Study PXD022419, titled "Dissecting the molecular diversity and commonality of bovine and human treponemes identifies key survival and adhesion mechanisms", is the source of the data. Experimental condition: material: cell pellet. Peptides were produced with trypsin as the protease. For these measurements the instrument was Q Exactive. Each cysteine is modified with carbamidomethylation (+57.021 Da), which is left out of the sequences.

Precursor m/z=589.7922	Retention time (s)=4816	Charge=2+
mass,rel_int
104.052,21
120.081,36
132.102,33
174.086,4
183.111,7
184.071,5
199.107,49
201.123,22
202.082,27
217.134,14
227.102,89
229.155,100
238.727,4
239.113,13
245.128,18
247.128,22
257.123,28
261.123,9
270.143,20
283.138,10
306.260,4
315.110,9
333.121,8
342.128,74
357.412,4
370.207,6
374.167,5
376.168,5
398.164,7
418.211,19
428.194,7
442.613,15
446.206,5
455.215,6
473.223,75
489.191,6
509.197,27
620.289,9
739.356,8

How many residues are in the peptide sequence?
Residues: 11.

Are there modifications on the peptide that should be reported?
No, none to report.

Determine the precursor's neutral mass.
(m/z − 1.00728) × 2 = 1177.570 Da.

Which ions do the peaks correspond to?
y1	132.102
y2	247.128
y3	376.168
y4	473.223
y5	620.289
b3	202.082
b4	333.121
b5	446.206
y4-H2O	455.215
b3-H2O	184.071
b4-H2O	315.110
b5-H2O	428.194
a3	174.086
a5	418.211
internal PED	342.128
internal FPE	374.167
imm. M	104.052
imm. F	120.081

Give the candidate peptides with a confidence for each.
GGSMILFPEDI - 99%

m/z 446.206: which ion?
What appears at m/z 446.206 is b5, namely the first 5 residues (GGSMI), charge 1+.

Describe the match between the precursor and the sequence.
That is an error of +0.8 ppm, since the calculated m/z is 589.7917.

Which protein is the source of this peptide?
diguanylate cyclase (HMPREF9195_00688, A0AA87TFC7, Treponema medium), residues 331 to 341.